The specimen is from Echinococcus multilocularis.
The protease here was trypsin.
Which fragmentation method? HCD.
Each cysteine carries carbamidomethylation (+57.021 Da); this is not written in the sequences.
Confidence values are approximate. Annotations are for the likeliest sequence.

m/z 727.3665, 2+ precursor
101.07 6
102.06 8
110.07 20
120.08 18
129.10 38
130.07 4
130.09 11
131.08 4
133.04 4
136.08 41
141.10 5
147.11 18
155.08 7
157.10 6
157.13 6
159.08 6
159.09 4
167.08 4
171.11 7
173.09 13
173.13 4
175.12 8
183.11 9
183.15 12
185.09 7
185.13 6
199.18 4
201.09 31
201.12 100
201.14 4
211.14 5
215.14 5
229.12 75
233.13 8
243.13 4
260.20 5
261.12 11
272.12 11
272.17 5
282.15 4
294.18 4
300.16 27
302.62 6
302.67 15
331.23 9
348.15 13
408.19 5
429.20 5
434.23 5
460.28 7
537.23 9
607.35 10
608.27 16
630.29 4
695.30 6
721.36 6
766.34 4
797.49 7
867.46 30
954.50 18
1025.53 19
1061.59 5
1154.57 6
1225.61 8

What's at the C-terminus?
Lysine, i.e. K.

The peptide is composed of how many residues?
Residues: 13.

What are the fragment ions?
m/z 147.11: y1
m/z 260.20: y2
m/z 331.23: y3
m/z 460.28: y4
m/z 607.35: y5
m/z 867.46: y7
m/z 434.23: y7++
m/z 954.50: y8
m/z 1025.53: y9
m/z 1154.57: y10
m/z 1225.61: y11
m/z 229.12: b2
m/z 300.16: b3
m/z 429.20: b4
m/z 129.10: y1-H2O
m/z 130.09: y1-NH3
m/z 282.15: b3-H2O
m/z 201.12: a2
m/z 131.08: AS-CO internal
m/z 157.10: SP-CO internal
m/z 157.13: LA-CO internal
m/z 159.08: AS internal
m/z 167.08: SP-H2O internal
m/z 173.09: AE-CO internal
m/z 185.09: SP internal
m/z 185.13: LA internal
m/z 201.09: AE internal
m/z 233.13: PY-CO internal
m/z 261.12: PY internal
m/z 272.12: AEA internal
m/z 348.15: SPY internal
m/z 408.19: PYF internal
m/z 537.23: PYFE internal
m/z 721.36: PYFEAI internal
m/z 102.06: imm E
m/z 120.08: imm F
m/z 136.08: imm Y

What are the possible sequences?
{"DLAEASPYFEAIK": "99%"}

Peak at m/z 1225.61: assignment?
Identity of m/z 1225.61: y11 - the last 11 residues (AEASPYFEAIK), charge 1+.